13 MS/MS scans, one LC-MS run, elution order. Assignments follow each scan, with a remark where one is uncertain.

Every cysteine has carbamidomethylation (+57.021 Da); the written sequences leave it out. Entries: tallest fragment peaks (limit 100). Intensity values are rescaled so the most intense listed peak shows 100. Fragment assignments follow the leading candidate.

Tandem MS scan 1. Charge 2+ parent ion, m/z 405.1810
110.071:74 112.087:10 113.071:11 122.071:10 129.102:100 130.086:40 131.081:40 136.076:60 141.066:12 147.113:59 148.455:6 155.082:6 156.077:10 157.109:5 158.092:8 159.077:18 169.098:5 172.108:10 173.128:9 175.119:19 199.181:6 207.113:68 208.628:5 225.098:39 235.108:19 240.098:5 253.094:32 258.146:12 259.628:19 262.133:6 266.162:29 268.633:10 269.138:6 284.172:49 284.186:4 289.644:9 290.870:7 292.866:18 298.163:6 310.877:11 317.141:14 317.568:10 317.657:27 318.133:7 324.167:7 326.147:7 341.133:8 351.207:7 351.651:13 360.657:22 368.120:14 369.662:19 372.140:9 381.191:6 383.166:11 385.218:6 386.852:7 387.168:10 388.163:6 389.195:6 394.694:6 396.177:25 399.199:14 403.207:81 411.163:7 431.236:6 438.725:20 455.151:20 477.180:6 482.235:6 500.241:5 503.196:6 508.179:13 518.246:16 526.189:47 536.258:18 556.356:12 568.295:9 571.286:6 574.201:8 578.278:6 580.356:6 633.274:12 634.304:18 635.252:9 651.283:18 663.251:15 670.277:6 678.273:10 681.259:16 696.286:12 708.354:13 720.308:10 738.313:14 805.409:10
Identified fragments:
147.113,y1 +K
284.172,y2 +H
399.199,y3 +D
536.258,y4 +H
268.633,y4^2+
651.283,y5 +D
326.147,y5^2+
738.313,y6 +S
369.662,y6^2+
159.077,b2 +AS
411.163,b4 +DH
526.189,b5 +D
663.251,b6 +H
129.102,y1-H2O
130.086,y1-NH3
266.162,y2-H2O
381.191,y3-H2O
518.246,y4-H2O
259.628,y4-H2O^2+
633.274,y5-H2O
317.141,y5-H2O^2+
720.308,y6-H2O
360.657,y6-H2O^2+
141.066,b2-H2O
508.179,b5-H2O
131.081,a2
383.166,a4
635.252,a6
396.177,p-H2O^2+
368.120,int(DHD)
455.151,int(SDHD)
110.071,H immonium
Proposed sequence: ASDHDHK
Conf.: 0.99
Not ruled out: none in contention

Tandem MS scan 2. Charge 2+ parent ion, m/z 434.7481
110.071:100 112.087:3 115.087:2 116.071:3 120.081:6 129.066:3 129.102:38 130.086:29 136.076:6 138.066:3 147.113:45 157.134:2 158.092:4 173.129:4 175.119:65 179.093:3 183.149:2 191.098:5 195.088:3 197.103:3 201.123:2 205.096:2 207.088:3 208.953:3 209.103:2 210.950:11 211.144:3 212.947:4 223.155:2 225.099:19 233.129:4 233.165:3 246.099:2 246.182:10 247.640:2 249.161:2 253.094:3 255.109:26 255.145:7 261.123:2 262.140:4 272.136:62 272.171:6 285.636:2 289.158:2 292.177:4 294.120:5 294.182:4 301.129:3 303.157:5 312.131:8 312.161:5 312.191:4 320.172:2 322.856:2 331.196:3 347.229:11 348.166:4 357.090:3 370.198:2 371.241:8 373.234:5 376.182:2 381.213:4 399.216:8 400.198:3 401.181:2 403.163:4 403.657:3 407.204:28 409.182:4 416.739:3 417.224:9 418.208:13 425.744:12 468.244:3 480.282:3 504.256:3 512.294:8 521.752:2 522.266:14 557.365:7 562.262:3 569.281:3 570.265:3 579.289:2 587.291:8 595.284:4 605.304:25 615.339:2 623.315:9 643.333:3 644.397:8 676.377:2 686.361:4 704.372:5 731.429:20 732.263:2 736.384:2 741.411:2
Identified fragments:
147.113,y1 +K
246.182,y2 +V
347.229,y3 +T
557.365,y5 +PI
644.397,y6 +S
731.429,y7 +S
225.099,b2 +HS
312.131,b3 +S
409.182,b4 +P
205.096,b4^2+
522.266,b5 +I
623.315,b6 +T
312.161,b6^2+
129.102,y1-H2O
130.086,y1-NH3
207.088,b2-H2O
294.120,b3-H2O
504.256,b5-H2O
605.304,b6-H2O
303.157,b6-H2O^2+
704.372,b7-H2O
197.103,a2
425.744,p-H2O^2+
173.129,int(TV-CO)
183.149,int(PI-CO)
201.123,int(TV)
211.144,int(PI)
294.182,int(PIT-H2O)
312.191,int(PIT)
110.071,H immonium
Proposed sequence: HSSPITVK
Conf.: 0.99
Not ruled out: none in contention

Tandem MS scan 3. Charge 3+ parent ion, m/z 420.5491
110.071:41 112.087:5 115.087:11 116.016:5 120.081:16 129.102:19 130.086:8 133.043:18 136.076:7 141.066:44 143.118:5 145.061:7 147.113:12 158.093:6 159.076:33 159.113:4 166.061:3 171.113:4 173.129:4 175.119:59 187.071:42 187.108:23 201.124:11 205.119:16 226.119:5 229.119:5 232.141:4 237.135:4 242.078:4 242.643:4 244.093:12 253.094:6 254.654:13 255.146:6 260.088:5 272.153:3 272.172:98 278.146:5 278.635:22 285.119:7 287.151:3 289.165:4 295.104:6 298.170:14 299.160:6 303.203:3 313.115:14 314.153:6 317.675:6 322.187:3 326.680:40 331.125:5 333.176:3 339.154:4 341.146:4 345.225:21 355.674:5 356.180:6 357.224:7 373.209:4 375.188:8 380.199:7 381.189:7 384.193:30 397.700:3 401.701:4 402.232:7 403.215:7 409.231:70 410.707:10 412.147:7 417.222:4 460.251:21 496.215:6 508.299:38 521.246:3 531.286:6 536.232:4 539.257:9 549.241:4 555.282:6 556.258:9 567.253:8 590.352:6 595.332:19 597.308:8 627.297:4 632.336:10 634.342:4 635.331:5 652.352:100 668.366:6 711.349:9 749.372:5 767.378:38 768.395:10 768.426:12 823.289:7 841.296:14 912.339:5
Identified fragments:
175.119,y1 +R
232.141,y2 +G
345.225,y3 +I
460.251,y4 +D
531.286,y5 +A
632.336,y6 +T
556.258,b4
278.635,b4^2+
627.297,b5 +A
314.153,b5^2+
158.093,y1-NH3
287.151,b2-NH3
355.674,b6-H2O^2+
110.071,H immonium
112.087,R-NH3 immonium
120.081,F immonium
Proposed sequence: FRHDATADIGR isolated at M+1
Conf.: 0.99
Not ruled out: none in contention

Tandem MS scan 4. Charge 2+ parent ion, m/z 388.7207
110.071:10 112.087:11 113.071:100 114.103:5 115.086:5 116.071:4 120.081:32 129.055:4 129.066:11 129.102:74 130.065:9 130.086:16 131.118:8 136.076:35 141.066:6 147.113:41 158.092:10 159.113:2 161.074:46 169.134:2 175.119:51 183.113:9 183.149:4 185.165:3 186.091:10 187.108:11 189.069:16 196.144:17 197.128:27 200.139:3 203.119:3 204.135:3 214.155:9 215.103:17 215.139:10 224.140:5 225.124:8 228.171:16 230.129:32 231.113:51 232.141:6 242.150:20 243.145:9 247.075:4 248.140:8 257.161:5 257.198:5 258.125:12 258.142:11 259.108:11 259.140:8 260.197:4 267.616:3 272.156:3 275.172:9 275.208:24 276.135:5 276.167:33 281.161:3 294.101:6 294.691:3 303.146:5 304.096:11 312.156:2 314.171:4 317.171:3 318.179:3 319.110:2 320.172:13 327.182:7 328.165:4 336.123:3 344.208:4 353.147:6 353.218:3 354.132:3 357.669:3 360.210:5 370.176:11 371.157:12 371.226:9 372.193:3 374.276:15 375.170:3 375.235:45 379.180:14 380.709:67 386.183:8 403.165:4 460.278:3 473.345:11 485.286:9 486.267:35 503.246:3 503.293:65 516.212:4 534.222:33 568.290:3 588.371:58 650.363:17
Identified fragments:
147.113,y1 +K
275.208,y2 +K
374.276,y3 +V
473.345,y4 +V
588.371,y5 +D
294.691,y5^2+
360.210,y6^2+ +M
189.069,b2 +GM
304.096,b3 +D
403.165,b4 +V
129.102,y1-H2O
130.086,y1-NH3
257.198,y2-H2O
161.074,a2
375.170,a4
Proposed sequence: GMDVVKK
Conf.: 0.99
Not ruled out: none in contention

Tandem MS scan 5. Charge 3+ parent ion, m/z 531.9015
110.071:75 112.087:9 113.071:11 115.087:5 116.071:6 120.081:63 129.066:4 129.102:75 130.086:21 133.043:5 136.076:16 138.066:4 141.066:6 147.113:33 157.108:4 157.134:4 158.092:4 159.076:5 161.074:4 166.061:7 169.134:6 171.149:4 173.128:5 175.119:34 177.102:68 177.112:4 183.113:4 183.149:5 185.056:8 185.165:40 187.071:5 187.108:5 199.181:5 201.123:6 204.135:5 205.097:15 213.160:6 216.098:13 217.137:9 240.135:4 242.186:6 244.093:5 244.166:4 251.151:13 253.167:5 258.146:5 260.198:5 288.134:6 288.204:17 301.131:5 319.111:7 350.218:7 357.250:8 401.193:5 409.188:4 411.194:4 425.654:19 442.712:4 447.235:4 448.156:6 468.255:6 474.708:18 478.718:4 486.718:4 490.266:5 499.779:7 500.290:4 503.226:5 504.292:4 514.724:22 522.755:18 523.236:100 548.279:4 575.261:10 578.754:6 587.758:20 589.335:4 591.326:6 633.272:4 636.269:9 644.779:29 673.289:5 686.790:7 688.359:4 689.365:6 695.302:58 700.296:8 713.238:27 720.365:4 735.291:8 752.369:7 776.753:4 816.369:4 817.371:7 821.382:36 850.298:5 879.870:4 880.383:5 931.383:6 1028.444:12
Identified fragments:
175.119,y1 +R
575.261,y4 +PE[Methyl]C
288.134,y4^2+
735.291,y5 +C
474.708,y7^2+ +GR
523.236,y8^2+ +P
587.758,y9^2+ +E
644.779,y10^2+ +N
695.302,y11^2+ +T
205.097,b2 +GF
157.108,y1-H2O
158.092,y1-NH3
931.383,y7-NH3
1028.444,y8-NH3
514.724,y8-NH3^2+
578.754,y9-H2O^2+
636.269,y10-NH3^2+
686.790,y11-NH3^2+
177.102,a2
112.087,R-NH3 immonium
120.081,F immonium
133.043,C(cam) immonium
Proposed sequence: GFTNEPGRCPE[Methyl]CR
Conf.: 0.85
Not ruled out: none in contention

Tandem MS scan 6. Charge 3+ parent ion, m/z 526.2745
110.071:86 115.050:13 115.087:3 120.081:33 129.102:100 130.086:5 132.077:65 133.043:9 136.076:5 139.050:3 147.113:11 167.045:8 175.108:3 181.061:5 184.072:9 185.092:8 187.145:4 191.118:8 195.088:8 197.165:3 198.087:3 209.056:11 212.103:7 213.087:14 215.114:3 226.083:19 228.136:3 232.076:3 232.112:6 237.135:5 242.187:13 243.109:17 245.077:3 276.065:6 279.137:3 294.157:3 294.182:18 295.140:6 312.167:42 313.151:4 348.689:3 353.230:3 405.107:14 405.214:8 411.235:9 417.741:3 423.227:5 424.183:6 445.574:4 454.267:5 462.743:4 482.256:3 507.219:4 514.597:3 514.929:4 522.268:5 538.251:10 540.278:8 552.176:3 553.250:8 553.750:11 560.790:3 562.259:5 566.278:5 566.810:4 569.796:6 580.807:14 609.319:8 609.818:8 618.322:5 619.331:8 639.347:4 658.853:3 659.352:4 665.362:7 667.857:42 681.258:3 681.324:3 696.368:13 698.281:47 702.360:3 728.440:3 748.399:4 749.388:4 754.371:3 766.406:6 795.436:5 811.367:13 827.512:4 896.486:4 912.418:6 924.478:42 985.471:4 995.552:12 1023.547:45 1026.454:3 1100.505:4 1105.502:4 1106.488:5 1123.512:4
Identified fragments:
175.108,y2 +GV
312.167,y3 +H
411.235,y4 +V
540.278,y5 +E
639.347,y6 +V
754.371,y7 +D
569.796,y10^2+ +RID
619.331,y11^2+ +V
667.857,y12^2+ +P
445.574,y12^3+
243.109,b2 +NQ
294.157,y3-H2O
522.268,y5-H2O
560.790,y10-H2O^2+
658.853,y12-H2O^2+
226.083,b2-NH3
215.114,a2
353.230,int(PVR)
696.368,int(PVRIDD)
110.071,H immonium
659.352,y12-H2O^2+ M+1
Proposed sequence: NQPVRIDDVEVHGV
Conf.: 0.99
Not ruled out: none in contention

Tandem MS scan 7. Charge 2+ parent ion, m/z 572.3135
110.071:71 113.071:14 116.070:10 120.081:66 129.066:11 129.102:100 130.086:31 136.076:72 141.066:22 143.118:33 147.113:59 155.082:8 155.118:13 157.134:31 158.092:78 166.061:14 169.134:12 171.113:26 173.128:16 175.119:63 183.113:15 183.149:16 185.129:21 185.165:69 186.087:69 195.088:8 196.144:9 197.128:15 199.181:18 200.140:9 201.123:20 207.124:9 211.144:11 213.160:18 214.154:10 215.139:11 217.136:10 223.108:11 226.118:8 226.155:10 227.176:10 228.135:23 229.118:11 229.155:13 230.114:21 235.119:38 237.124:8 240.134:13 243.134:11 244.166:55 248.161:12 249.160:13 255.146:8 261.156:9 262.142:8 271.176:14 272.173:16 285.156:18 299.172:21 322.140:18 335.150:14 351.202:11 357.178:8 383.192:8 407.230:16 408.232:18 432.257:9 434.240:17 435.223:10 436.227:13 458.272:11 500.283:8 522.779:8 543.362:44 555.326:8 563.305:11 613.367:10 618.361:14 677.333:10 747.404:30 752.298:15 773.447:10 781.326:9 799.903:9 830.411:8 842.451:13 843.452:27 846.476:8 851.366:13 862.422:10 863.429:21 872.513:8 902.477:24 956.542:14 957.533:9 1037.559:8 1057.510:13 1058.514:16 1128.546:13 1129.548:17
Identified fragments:
175.119,y1 +R
272.173,y2 +P
500.283,y4 +EV
613.367,y5 +I
902.477,y8 +GTM
299.172,b3 +QIG
158.092,y1-NH3
255.146,y2-NH3
383.192,b4-NH3
214.154,a2
271.176,a3
563.305,p-H2O^2+
Proposed sequence: QIGTMIEVPR
Conf.: 0.80
Not ruled out: none in contention

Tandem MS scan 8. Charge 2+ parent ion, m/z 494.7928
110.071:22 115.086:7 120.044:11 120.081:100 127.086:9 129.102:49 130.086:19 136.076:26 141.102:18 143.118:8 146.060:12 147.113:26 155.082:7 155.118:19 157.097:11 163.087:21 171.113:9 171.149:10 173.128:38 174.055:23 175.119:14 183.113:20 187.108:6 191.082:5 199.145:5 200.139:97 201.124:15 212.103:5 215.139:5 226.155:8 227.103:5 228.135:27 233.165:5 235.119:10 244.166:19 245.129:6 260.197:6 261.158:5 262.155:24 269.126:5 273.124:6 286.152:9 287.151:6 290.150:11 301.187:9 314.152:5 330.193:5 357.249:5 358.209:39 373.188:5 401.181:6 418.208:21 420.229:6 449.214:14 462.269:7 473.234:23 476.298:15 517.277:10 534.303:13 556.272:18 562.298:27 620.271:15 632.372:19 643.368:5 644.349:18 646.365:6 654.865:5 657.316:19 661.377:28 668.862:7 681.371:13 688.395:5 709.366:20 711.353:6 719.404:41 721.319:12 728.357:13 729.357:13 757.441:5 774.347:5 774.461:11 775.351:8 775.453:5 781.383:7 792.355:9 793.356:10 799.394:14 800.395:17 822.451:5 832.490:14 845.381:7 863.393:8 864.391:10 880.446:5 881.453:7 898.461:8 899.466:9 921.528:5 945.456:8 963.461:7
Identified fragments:
175.119,y1 +R
462.269,y4 +SSI
632.372,y6 +GL
719.404,y7 +S
832.490,y8 +L
157.097,b2 +GV
358.209,y3-NH3
129.102,a2
Proposed sequence: GVLSGLSSIR
Conf.: 0.80
Not ruled out: none in contention

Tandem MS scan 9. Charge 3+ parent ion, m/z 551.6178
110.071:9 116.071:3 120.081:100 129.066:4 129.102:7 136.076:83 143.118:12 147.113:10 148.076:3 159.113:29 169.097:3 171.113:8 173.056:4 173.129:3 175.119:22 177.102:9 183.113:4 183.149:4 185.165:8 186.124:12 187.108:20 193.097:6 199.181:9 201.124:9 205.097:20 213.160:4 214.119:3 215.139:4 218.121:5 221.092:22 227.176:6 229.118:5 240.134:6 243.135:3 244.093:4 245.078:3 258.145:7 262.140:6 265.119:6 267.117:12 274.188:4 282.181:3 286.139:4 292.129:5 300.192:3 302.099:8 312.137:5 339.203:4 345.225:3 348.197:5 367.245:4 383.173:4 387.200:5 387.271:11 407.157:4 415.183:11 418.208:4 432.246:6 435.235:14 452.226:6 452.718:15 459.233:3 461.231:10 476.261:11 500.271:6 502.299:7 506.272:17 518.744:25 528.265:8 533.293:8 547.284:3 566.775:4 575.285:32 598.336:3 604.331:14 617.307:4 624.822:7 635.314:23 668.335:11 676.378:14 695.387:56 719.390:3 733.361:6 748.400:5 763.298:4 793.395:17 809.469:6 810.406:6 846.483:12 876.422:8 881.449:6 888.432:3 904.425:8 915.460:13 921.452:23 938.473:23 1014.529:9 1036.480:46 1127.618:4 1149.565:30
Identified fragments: -
Proposed sequence: none found

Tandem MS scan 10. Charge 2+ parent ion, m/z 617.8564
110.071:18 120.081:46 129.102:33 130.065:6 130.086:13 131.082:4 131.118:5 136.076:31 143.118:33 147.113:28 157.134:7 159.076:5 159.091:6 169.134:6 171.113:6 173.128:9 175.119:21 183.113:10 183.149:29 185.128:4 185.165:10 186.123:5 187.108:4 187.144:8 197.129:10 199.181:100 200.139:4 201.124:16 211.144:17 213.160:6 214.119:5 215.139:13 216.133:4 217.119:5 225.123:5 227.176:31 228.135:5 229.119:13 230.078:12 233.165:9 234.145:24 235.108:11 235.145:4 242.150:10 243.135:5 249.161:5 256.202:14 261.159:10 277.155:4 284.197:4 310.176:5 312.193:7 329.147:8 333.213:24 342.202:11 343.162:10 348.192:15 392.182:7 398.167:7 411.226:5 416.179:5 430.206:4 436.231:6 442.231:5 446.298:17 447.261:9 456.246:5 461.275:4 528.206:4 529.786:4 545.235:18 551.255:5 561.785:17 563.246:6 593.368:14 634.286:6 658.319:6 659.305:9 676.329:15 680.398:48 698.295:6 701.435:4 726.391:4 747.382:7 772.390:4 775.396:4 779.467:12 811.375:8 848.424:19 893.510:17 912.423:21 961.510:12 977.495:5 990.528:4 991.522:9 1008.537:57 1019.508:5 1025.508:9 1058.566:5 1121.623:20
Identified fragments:
147.113,y1 +K
234.145,y2 +S
333.213,y3 +V
446.298,y4 +I
593.368,y5 +F
680.398,y6 +S
779.467,y7 +V
893.510,y8 +N
447.261,y8^2+
1008.537,y9 +N[Deamidated]
1121.623,y10 +L
227.176,b2 +IL
342.202,b3 +N[Deamidated]
456.246,b4 +N
129.102,y1-H2O
130.086,y1-NH3
216.133,y2-H2O
217.119,y2-NH3
990.528,y9-H2O
772.390,b7-NH3
199.181,a2
185.165,int(IV-CO)
186.123,int(NV-CO)
187.108,int(VS)
201.124,int(LN[Deamidated]-CO)
213.160,int(IV)
214.119,int(NV)
229.119,int(LN[Deamidated])
230.078,int(N[Deamidated]N)
233.165,int(FI-CO)
235.108,int(SF)
261.159,int(FI)
329.147,int(N[Deamidated]NV)
343.162,int(LN[Deamidated]N)
348.192,int(SFI)
416.179,int(N[Deamidated]NVS)
442.231,int(LN[Deamidated]NV)
120.081,F immonium
Proposed sequence: ILN[Deamidated]NVSFIVSK
Conf.: 0.99
Not ruled out: none in contention

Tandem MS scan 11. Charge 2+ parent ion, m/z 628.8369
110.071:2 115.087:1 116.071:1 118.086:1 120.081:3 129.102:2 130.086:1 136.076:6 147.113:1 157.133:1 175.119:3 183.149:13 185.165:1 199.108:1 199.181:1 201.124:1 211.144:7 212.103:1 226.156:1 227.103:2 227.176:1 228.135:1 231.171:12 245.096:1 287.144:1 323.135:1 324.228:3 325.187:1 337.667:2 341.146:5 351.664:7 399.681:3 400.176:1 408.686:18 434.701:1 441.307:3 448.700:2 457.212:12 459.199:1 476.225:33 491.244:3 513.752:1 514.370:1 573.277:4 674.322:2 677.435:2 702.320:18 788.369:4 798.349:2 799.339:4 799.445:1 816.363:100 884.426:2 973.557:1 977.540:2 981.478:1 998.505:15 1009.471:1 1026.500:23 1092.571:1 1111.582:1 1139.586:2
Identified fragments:
118.086,y1 +V
231.171,y2 +L
441.307,y4 +PL
476.225,b4
573.277,b5 +P
287.144,b5^2+
702.320,b6 +E
351.664,b6^2+
816.363,b7 +N
408.686,b7^2+
457.212,b8^2+ +P
1026.500,b9 +L
513.752,b9^2+
1139.586,b10 +L
459.199,b4-NH3
798.349,b7-H2O
799.339,b7-NH3
399.681,b7-H2O^2+
400.176,b7-NH3^2+
448.700,b8-NH3^2+
1009.471,b9-NH3
674.322,a6
788.369,a7
998.505,a9
183.149,int(PL-CO)
199.108,int(PE-CO)
199.181,int(LL-CO)
211.144,int(PL)
212.103,int(NP)
227.103,int(PE)
227.176,int(LL)
323.135,int(PEN-H2O)
324.228,int(PLL)
325.187,int(NPL)
341.146,int(PEN)
120.081,F immonium
Proposed sequence: RFGDPENPLLV
Conf.: 0.99
Not ruled out: none in contention

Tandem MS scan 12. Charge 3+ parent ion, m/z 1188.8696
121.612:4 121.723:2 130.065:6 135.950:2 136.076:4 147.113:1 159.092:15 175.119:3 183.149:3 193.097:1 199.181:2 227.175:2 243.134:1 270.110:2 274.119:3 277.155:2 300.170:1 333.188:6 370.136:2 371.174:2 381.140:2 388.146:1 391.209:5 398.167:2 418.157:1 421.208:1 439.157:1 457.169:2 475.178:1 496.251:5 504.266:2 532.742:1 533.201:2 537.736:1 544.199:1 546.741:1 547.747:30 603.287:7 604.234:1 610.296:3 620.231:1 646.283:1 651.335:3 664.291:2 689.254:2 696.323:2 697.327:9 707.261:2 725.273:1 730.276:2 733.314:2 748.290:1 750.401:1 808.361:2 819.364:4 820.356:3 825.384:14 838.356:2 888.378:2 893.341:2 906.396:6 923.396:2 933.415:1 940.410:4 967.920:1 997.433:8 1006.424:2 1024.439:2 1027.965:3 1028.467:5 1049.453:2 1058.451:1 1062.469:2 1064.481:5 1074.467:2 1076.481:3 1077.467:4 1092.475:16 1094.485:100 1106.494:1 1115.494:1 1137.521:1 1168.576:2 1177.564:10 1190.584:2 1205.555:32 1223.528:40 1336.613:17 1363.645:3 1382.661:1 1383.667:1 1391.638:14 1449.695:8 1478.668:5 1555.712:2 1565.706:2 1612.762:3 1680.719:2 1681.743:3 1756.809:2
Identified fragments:
175.119,y1 +R
333.188,y3 +GT
496.251,y4 +Y
610.296,y5 +N
697.327,y6 +S
825.384,y7 +Q
940.410,y8 +D
997.433,y9 +G
1094.485,y10 +P
547.747,y10^2+
1223.528,y11 +E
1336.613,y12 +I
1449.695,y13 +L
1612.762,y14 +Y
1756.809,y16 +GS
391.209,b3 +SFR
603.287,b5 +PD
819.364,b7 +SE
906.396,b8 +S
1092.475,b9 +W
546.741,b9^2+
1205.555,b10 +I
1391.638,b11 +W
696.323,b11^2+
1478.668,b12 +S
1565.706,b13 +S
1680.719,b14 +N[Deamidated]
933.415,b17^2+ +GAG
1058.451,b19^2+ +SY
808.361,y7-NH3
1076.481,y10-H2O
1077.467,y10-NH3
888.378,b8-H2O
1074.467,b9-H2O
537.736,b9-H2O^2+
967.920,b18-H2O^2+
1049.453,b19-H2O^2+
1106.494,b20-NH3^2+
1064.481,a9
1177.564,a10
1363.645,a11
199.181,int(LI-CO)
227.175,int(LI)
243.134,int(IE)
270.110,int(PGD)
274.119,int(SW)
277.155,int(YL)
300.170,int(WI)
388.146,int(GDQS)
398.167,int(PGDQ)
421.208,int(GSYL)
136.076,Y immonium
159.092,W immonium
Proposed sequence: SFRPDSESWIWSSN[Deamidated]GAGSYLIEPGDQSNYGTR
Conf.: 0.90
Not ruled out: none in contention

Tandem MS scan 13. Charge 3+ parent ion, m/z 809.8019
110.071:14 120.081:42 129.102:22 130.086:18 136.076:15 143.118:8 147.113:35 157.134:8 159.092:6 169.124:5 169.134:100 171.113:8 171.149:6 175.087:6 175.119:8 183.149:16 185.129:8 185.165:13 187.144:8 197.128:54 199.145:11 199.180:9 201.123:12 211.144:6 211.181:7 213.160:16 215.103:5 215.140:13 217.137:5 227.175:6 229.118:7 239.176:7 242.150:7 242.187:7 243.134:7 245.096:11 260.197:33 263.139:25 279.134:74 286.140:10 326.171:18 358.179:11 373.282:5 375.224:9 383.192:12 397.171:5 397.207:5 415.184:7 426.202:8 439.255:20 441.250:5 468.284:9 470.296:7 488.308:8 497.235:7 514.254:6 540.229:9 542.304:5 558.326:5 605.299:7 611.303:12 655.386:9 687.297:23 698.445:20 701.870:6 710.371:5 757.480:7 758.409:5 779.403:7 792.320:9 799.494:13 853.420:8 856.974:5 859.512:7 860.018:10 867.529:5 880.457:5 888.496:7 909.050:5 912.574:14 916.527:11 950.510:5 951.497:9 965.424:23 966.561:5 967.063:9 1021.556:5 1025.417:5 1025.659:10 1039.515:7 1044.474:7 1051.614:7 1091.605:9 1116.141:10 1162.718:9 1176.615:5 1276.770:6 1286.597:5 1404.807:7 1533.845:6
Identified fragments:
147.113,y1 +K
260.197,y2 +I
375.224,y3 +D
488.308,y4 +L
698.445,y6 +PI
799.494,y7 +T
912.574,y8 +L
1025.659,y9 +L
1162.718,y10 +H
1276.770,y11 +N
859.512,y15^2+
909.050,y16^2+ +V
966.561,y17^2+ +D
1051.614,y19^2+ +GL
1116.141,y20^2+ +E
197.128,b2 +PV
326.171,b3 +E
383.192,b4 +G
611.303,b6 +LD
710.371,b7 +V
701.870,b13^2+
758.409,b14^2+ +L
129.102,y1-H2O
130.086,y1-NH3
242.187,y2-H2O
470.296,y4-H2O
169.134,a2
286.140,int(VEG)
415.184,int(EGLD)
439.255,int(PILD)
110.071,H immonium
860.018,y15^2+ M+1
967.063,y17^2+ M+1
Proposed sequence: PVEGLDVSLLQNHLLTPILDIK
Conf.: 0.99
Not ruled out: none in contention

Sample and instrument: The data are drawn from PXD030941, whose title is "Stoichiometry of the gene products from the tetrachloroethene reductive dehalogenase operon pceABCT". Source species: Dehalobacter restrictus. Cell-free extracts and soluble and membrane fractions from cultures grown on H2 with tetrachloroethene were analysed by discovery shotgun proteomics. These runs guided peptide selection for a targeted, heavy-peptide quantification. Enzyme: trypsin. Instrument used: Orbitrap Exploris 480. Fragmentation used: HCD.